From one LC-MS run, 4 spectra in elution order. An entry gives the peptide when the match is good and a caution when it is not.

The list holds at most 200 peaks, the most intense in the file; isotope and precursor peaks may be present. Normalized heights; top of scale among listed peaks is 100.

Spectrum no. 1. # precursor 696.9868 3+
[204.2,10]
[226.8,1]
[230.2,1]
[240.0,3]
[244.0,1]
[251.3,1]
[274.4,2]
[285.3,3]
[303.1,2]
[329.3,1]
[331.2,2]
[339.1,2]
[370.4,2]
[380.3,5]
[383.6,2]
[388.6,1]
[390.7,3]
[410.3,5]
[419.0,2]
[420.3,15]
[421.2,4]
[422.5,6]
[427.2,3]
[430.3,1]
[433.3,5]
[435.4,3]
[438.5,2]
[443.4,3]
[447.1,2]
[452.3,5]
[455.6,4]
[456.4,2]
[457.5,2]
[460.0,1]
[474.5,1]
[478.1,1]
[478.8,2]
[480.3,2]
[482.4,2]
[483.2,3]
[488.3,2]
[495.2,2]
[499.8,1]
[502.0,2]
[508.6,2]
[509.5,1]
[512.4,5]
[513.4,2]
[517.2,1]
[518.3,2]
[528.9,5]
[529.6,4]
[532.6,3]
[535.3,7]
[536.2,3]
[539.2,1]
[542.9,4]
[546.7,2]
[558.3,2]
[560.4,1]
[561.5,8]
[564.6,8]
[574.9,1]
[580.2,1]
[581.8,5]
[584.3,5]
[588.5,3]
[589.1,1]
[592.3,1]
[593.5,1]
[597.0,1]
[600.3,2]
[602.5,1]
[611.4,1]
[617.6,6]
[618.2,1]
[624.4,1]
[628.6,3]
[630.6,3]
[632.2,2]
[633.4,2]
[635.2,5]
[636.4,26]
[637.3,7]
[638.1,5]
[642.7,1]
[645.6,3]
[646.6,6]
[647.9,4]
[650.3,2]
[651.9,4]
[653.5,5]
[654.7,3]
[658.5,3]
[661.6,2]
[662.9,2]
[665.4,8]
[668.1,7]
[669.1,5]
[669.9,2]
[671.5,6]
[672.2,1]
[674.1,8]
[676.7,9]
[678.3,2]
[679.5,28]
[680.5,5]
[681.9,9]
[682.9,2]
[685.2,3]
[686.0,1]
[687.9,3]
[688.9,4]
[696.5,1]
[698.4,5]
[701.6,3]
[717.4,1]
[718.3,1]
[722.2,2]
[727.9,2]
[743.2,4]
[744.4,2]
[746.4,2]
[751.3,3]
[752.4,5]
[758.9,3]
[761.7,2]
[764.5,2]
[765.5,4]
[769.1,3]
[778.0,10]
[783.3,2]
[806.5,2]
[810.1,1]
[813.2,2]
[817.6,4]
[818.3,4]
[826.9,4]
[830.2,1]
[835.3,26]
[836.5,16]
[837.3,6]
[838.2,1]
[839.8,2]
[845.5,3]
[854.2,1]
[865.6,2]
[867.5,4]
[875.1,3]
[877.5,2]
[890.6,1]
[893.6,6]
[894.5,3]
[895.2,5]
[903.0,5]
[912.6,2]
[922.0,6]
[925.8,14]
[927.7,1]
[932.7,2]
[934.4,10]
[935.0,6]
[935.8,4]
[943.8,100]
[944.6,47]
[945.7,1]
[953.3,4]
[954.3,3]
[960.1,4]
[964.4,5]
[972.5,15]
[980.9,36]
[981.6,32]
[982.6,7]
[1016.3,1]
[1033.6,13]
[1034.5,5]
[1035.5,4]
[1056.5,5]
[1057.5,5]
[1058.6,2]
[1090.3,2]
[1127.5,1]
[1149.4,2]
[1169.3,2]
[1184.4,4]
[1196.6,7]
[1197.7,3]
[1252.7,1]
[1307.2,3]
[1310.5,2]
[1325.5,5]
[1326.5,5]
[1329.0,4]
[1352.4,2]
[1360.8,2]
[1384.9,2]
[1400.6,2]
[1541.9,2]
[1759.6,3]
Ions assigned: y2 (204.2), y4 (420.3), y5 (535.3), y6 (636.4), y8 (893.6), y9 (1056.5), y9 2+ (528.9), y10 2+ (564.6), y16 2+ (903.0), y18 2+ (980.9), b3 (285.3), b5 (588.5), b10 (1033.6), b11 (1196.6), b14 2+ (778.0), b15 2+ (835.3), b17 2+ (943.8), y5-NH3 (518.3), y7-H2O (746.4), y4 isotope (421.2), y5 isotope (536.2), y6 isotope (637.3), y8 isotope (894.5), b10 isotope (1034.5), b11 isotope (1197.7)
Best hit: KGVC(+71.04)EETSGAYEKTDTDGK - 0.70

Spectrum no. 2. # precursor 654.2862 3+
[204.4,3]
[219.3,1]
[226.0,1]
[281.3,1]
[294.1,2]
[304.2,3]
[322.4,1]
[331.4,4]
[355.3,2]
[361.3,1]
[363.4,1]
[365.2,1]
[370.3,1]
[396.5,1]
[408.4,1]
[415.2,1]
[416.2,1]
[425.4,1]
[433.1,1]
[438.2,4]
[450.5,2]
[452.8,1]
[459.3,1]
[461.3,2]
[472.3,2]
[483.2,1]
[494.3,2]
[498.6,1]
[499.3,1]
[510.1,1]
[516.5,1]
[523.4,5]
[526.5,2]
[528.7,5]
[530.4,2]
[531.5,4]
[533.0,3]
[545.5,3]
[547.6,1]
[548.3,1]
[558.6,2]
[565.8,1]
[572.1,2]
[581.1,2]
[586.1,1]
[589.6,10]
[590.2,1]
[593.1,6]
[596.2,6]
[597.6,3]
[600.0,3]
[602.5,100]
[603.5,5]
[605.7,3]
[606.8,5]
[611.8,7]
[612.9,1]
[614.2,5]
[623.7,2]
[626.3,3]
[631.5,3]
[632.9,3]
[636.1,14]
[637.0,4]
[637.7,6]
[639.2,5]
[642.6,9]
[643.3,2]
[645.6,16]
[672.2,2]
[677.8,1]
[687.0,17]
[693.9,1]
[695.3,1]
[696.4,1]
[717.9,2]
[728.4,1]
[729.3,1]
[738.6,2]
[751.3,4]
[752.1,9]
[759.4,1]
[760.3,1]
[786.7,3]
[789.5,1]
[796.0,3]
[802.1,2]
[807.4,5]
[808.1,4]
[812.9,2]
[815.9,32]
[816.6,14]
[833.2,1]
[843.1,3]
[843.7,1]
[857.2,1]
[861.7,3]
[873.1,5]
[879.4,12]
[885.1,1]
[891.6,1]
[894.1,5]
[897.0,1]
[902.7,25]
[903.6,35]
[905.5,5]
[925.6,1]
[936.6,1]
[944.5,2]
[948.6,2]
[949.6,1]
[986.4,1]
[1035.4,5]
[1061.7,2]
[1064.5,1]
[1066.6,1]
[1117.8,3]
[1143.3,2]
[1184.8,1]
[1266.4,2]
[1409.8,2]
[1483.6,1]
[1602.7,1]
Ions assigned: y9 2+ (528.7), y11 2+ (593.1), y13 2+ (687.0), y14 2+ (751.3), y15 2+ (815.9), y16 2+ (902.7), y16 3+ (602.5), b9 (905.5), b16 2+ (879.4), b6-H2O (672.2), y6 or y12 2+ (636.1)
Best hit: GVC(+71.04)EETSGAYEKTDTDGK - 0.40

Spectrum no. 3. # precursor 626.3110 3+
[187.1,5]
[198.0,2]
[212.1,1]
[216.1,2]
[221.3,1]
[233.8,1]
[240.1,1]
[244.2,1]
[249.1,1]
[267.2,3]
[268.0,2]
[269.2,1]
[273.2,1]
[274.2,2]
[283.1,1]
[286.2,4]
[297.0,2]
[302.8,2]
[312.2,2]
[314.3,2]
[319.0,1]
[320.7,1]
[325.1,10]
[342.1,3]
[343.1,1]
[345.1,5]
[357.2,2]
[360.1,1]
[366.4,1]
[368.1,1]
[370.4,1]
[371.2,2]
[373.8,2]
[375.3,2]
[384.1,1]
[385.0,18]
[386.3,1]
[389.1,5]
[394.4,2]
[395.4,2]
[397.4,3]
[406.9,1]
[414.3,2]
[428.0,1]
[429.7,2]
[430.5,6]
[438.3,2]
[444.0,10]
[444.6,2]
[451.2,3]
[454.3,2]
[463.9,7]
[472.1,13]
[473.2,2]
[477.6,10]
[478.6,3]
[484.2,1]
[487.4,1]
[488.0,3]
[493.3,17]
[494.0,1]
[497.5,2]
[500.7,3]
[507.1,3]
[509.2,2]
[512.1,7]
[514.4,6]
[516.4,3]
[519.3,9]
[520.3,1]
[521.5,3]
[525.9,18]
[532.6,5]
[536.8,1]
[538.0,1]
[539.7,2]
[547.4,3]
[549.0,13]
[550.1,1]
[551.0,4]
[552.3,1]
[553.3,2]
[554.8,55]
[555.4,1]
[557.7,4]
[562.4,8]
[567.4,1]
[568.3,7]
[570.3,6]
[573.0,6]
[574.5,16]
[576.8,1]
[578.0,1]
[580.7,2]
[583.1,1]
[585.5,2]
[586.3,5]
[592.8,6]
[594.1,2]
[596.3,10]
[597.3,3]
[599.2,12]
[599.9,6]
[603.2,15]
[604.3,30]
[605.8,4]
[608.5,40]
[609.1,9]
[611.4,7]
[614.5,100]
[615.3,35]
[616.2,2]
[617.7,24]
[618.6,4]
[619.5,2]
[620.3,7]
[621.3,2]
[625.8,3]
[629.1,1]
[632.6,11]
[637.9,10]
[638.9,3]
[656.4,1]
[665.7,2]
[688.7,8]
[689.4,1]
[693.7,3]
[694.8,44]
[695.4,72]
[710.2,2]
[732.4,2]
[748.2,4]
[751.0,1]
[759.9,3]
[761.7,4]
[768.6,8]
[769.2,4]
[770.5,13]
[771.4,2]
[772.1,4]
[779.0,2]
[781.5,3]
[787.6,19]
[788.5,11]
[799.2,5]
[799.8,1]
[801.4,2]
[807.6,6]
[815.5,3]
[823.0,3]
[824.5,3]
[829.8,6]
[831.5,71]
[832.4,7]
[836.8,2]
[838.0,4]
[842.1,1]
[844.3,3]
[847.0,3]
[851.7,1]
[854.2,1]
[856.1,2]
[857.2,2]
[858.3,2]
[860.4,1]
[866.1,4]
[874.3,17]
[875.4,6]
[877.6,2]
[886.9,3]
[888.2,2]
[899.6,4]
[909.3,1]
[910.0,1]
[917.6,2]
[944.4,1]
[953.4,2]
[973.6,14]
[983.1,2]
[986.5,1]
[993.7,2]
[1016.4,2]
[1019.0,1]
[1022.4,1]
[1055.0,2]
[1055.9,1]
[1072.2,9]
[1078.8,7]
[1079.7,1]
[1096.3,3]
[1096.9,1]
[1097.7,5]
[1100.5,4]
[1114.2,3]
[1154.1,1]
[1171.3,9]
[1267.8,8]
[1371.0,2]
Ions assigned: nothing assigned
Best hit: unidentified

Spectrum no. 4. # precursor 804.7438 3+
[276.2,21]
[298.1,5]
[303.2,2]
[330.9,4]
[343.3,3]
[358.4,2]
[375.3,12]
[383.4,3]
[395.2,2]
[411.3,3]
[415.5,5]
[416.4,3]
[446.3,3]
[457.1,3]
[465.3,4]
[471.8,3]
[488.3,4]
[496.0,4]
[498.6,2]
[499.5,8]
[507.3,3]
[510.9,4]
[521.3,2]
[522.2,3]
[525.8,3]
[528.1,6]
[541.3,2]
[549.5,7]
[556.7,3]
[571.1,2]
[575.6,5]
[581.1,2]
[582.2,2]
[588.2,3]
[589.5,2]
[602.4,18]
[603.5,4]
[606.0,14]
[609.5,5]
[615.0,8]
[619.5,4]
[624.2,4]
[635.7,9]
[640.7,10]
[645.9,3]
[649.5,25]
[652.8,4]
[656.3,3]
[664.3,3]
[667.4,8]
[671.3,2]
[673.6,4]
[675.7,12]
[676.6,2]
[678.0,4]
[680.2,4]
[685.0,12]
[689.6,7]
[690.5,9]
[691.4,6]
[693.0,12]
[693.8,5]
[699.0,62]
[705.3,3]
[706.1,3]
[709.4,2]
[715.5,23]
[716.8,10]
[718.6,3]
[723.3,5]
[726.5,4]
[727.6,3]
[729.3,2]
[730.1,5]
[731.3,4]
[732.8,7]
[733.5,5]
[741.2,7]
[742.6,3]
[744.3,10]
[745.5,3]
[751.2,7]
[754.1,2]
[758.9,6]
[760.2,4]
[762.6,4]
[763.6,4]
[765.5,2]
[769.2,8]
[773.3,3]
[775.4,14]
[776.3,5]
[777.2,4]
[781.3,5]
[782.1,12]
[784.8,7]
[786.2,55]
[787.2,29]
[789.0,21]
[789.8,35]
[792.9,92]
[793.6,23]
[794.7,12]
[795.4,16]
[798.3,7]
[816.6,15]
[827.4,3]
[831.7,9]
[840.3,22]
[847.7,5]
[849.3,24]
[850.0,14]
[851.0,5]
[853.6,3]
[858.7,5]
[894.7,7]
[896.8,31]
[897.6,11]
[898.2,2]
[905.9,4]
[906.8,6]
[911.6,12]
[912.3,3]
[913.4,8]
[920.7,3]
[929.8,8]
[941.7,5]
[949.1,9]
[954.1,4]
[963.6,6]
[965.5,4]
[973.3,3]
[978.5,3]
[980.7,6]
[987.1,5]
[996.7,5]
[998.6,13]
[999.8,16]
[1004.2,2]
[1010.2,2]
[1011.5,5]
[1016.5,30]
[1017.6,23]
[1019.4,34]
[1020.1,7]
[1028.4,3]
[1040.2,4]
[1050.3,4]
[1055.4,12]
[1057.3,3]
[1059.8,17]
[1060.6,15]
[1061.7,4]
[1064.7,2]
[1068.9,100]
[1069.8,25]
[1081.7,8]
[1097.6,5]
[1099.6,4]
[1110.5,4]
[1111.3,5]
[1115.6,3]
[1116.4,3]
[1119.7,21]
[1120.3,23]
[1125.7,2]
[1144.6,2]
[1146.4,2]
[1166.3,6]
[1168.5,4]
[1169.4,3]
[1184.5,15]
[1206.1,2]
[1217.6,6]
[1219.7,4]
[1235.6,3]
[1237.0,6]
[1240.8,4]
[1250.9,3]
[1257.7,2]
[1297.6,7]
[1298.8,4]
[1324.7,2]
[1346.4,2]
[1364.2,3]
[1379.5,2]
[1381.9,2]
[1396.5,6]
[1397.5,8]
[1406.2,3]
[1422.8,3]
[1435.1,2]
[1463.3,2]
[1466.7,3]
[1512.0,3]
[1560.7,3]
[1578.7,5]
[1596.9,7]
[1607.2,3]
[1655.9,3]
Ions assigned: y2 (276.2), y3 (375.3), y4 (488.3), y5 (602.4), y6 (715.5), y7 (816.6), y8 (929.8), y9 (1016.5), y12 2+ (693.0), y14 2+ (793.6), b7 (827.4), b9 (1028.4), b10 (1184.5), b11 (1297.6), b11 2+ (649.5), b12 2+ (699.0), b14 (1596.9), b18 2+ (1019.4), b19 2+ (1068.9), b20 2+ (1119.7), y8-H2O (911.6), y9-H2O (998.6), y11-H2O 2+ (606.0), b14-H2O 2+ (789.8), b16-H2O 2+ (896.8), b15 2+ or y15-H2O 2+ (849.3), y5 isotope (603.5), y9 isotope (1017.6)
Best hit: AFVNC(+47.98)DENSRLVSLTLNLVTR - 0.80

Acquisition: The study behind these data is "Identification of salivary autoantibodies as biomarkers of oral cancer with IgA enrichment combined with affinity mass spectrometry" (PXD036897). The sample analysed here came from Homo sapiens. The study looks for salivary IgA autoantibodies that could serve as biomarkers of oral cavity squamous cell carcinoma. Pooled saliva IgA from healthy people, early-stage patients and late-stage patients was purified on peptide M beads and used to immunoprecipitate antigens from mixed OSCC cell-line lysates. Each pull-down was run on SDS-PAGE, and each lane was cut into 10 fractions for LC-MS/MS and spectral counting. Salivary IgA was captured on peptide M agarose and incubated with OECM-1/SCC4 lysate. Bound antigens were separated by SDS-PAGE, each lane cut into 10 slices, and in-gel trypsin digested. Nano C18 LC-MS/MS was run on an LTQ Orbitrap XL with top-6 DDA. Recorded for this sample: run type: fraction series; strain: OECM-1 and SCC4 cell lysate (mixed); material: antigens immunoprecipitated with salivary IgA; treatment: pull-down with pooled salivary IgA (peptide M beads); extract: SDS-PAGE in-gel tryptic digest; fraction: gel slice 04. The peptides result from digestion with trypsin. Fragmentation was carried out by CID, with LTQ Orbitrap XL as the instrument. MS2 resolution: low (0.5 m/z tolerance).